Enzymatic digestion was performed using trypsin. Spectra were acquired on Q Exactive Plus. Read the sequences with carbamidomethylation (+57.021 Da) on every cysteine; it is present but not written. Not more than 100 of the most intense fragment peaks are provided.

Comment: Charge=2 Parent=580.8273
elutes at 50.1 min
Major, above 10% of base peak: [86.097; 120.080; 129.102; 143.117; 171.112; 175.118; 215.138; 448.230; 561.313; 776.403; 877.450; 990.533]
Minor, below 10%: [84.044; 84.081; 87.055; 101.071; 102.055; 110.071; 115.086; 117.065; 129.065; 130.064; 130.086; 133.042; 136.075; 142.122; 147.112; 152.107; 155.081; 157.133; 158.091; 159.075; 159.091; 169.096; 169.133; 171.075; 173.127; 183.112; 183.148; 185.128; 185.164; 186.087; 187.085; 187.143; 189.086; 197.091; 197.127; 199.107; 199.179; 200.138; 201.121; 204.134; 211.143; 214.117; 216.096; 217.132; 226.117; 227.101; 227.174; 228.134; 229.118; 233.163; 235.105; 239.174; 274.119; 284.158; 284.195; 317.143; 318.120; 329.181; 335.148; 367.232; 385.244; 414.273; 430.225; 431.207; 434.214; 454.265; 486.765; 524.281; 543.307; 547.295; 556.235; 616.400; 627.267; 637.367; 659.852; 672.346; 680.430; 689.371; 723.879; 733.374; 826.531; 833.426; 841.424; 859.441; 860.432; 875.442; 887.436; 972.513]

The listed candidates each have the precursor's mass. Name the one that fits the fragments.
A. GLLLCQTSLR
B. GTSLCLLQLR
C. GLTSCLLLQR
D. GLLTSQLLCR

D, namely GLLTSQLLCR. Ion matches (b and y): 5 for A, 2 for B, 3 for C and 11 for D.

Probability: 99%
Matched peaks: 175.118 [y1 +R], 335.148 [y2 +C], 448.230 [y3 +L], 561.313 [y4 +L], 689.371 [y5 +Q], 776.403 [y6 +S], 877.450 [y7 +T], 990.533 [y8 +L], 171.112 [b2 +GL], 284.195 [b3 +L], 385.244 [b4 +T], 158.091 [y1-NH3], 318.120 [y2-NH3], 431.207 [y3-NH3], 672.346 [y5-NH3], 859.441 [y7-H2O], 860.432 [y7-NH3], 430.225 [y7-H2O++], 486.765 [y8-H2O++], 543.307 [y9-H2O++], 367.232 [b4-H2O], 454.265 [b5-H2O], 143.117 [a2], 171.075 [int. TS-H2O], 187.143 [int. LT-CO], 189.086 [int. TS], 197.127 [int. LT-H2O], 199.179 [int. LL-CO], 215.138 [int. LT], 216.096 [int. SQ], 227.174 [int. LL], 274.119 [int. LC], 317.143 [int. TSQ], 329.181 [int. SQL], 84.044 [Imm-Q-NH3], 86.097 [Imm-L/I], 101.071 [Imm-Q], 133.042 [Imm-C(cam)]